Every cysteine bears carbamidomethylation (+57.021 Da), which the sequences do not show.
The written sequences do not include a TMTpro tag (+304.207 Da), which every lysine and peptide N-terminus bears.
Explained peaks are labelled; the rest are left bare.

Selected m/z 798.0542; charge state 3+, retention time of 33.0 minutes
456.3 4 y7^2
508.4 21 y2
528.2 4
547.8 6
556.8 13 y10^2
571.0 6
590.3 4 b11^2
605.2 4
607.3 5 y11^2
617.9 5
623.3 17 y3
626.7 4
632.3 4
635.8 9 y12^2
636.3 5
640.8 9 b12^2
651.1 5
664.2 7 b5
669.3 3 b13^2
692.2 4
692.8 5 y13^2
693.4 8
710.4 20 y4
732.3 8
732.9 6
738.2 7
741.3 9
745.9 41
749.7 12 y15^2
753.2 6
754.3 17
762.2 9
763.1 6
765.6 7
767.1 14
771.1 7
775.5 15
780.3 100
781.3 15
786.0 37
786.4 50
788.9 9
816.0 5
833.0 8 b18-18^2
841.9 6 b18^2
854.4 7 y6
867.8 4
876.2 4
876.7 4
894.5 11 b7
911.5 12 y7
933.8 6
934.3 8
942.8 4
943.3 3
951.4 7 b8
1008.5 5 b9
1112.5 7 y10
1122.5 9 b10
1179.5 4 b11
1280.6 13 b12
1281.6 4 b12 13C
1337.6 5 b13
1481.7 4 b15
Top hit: GTGGSETGGNGTGGSGGSSDGK
Confidence in the match: high, 99%
Runners-up: none
Mods: only the fixed ones | Chemical formula: C81[13C]14H156N26[15N]4O41 | Calculated monoisotopic mass: 2391.1395 Da | Mass error: +0.5 ppm | Explained intensity: 34% | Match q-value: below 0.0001 | Source protein: Glycine-rich secreted protein (KY5_3834, A0A291QB39) | Protein positions: 52-73 | Observed mass: 2391.141 Da | Residues whose order the peaks leave open: G1-S5, E6-T7, G14-S15, G17-S18, G21-K22

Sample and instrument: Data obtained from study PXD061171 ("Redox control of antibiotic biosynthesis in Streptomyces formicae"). Taxon: Streptomyces formicae. The study examines how the formicamycin biosynthetic gene cluster in Streptomyces formicae is regulated by its pathway-specific regulators, including the redox-sensitive MarR-family repressor ForJ. Whole-cell proteomics compared wild type with a forJ deletion mutant grown on solid medium, using TMT16plex multiplexing with high-pH reversed-phase fractionation. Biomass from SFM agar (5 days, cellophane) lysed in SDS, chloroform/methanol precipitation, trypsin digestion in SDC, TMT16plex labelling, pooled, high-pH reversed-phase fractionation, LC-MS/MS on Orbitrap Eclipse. Recorded for this sample: material: whole-cell biomass; medium: SFM agar; time: 5 days growth. The proteins had been digested by trypsin. The spectra come from Orbitrap Eclipse, and fragmentation was by CID. Expect fragment mass errors of up to 0.5 m/z.